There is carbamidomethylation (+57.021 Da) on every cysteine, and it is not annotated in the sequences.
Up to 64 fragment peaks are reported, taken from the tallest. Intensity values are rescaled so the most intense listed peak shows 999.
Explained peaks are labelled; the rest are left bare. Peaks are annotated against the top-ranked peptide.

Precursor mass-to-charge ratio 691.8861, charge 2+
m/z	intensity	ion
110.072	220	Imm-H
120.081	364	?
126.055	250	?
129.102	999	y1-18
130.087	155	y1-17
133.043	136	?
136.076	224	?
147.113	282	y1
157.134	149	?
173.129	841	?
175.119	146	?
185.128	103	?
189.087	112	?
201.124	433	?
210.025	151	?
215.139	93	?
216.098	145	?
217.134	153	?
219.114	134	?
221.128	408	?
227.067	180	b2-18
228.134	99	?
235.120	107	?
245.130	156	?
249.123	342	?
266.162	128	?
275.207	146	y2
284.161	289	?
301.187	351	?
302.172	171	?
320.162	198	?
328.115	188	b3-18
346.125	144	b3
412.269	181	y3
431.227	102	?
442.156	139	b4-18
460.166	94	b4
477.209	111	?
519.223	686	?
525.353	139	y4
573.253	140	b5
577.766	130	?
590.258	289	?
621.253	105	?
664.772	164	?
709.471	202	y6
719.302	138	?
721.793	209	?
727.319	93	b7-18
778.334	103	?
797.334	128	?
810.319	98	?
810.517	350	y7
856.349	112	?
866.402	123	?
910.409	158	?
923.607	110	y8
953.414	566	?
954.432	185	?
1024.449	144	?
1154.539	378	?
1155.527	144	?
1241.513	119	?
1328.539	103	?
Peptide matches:
1) (+42.01)-SDTNLTAILHKK [high]
Molecular formula: C60H103N17O20 | Theoretical neutral mass: 1381.7565 Da | Precursor mass error: +0.8 ppm | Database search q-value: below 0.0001 | Order taken from the database: S1-T3, A7-I8
Probable co-eluting peptide: SLTFALNSGCAPHEAPCDK (3+, m/z 692.31): b2 201.12, b3 302.17, y4 519.22, y5 590.26, y6 719.30, y8 953.41, y9 1024.45, y11 1241.51, y12 1328.54

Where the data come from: The sample originates from Dreissena rostriformis bugensis. Sample details: material: digestive gland. Digestion was done with trypsin. For these measurements the instrument was Q Exactive HF-X.